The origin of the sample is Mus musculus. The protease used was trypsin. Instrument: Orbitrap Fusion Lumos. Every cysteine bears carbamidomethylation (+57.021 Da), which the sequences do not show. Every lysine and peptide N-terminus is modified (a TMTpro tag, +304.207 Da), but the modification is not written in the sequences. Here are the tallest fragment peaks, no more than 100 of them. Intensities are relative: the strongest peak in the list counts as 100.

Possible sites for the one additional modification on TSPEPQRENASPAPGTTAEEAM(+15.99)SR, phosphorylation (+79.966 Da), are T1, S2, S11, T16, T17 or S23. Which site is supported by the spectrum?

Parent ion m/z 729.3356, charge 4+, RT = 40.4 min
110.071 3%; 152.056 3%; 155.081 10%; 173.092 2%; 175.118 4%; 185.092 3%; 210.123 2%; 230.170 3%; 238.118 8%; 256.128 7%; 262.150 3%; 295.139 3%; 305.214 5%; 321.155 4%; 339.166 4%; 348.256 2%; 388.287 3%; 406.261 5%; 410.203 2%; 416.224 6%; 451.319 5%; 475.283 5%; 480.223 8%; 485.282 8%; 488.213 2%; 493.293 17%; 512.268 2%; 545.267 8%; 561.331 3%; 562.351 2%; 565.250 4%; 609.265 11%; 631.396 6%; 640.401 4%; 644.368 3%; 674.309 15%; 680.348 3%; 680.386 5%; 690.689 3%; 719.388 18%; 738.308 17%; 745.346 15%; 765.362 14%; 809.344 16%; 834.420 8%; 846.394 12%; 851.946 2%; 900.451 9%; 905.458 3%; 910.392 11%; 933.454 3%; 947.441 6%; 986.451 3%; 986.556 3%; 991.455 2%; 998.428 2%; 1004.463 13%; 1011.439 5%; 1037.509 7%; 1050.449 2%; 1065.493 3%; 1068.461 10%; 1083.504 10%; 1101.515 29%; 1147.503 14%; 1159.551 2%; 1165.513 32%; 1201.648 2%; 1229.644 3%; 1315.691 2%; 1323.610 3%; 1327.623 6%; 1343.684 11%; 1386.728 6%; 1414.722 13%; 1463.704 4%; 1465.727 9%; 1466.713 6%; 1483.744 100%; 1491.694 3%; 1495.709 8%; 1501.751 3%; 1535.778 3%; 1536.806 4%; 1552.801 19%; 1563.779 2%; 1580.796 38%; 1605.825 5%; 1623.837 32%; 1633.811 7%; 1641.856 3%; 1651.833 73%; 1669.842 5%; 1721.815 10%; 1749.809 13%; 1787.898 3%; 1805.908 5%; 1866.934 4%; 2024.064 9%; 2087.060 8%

With the modification on S11 there is a fit to y10 at 1068.461, y11 at 1165.513 and b13 at 1749.809; with it on T16 there is not. It is S11, and not T17, that fits y8 at 910.392, y11 at 1165.513 and b13 at 1749.809. The ions b2 at 493.293, b4 at 719.388 and b10 at 1414.722 fit S11 and not S2. The peptide is TSPEPQRENAS(+79.97)PAPGTTAEEAM(+15.99)SR, with the modification on S11.

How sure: very high
Peak labels:
1483.74	b11-98
1651.83	b13-98
1580.80	b12-98
1165.51	y11
1101.52	y11-64
719.39	b4
738.31	y6
493.29	b2
809.34	y7
674.31	y6-64
745.35	y7-64
1147.50	y11-18
1749.81	b13
1414.72	b10
1004.46	y10-64
846.39	y8-64
910.39	y8
1343.68	b9
609.27	y5
1721.82	a13
155.08	internal PG
1068.46	y10
545.27	y5-64
480.22	y4
238.12	internal PGT-18
256.13	internal PGT
1386.73	a10
947.44	y9-64
416.22	y4-64
406.26	b1
475.28	b2-18
1805.91	b15-98
1011.44	y9
305.21	intact tag
175.12	y1
262.15	y2
185.09	internal SP
1229.64	b8
1050.45	y10-18
1315.69	a9
1201.65	a8
562.35	a3
173.09	internal TA